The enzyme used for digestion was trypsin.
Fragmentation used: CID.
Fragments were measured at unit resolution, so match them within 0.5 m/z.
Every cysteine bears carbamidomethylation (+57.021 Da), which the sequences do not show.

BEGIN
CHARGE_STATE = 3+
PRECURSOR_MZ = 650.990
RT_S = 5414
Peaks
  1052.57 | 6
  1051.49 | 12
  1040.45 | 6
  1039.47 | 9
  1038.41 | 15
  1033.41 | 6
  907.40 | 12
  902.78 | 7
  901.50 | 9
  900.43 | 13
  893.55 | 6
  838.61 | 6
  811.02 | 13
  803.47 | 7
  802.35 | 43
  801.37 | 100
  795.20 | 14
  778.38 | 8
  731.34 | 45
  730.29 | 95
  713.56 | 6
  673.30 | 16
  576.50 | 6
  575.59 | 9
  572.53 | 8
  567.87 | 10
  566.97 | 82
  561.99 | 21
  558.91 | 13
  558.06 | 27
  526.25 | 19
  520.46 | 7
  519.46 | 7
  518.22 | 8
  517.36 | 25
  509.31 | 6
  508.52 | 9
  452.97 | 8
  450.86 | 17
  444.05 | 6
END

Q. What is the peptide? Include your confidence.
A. VTHVNLNDGTVAGFYSEK (confident, 99%)

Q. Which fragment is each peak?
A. [(450.86, "y8^2"), (517.36, "b10-H2O^2"), (526.25, "y4"), (566.97, "b11-H2O^2"), (673.30, "y5"), (713.56, "b14^2"), (730.29, "y6"), (731.34, "y6 13C"), (778.38, "b7"), (795.20, "b15^2"), (801.37, "y7"), (802.35, "y7 13C"), (838.61, "b16^2"), (893.55, "b8"), (900.43, "y8"), (901.50, "y8 13C"), (902.78, "b17^2"), (1033.41, "b10-H2O"), (1051.49, "b10"), (1052.57, "b10 13C")]

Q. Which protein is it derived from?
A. Carbamoyl phosphate synthase small chain (carA, Q6MPJ7, Bdellovibrio bacteriovorus), residues 306 to 323.

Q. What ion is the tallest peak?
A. m/z 801.37, ion y7, the last 7 residues (AGFYSEK), charge 1+.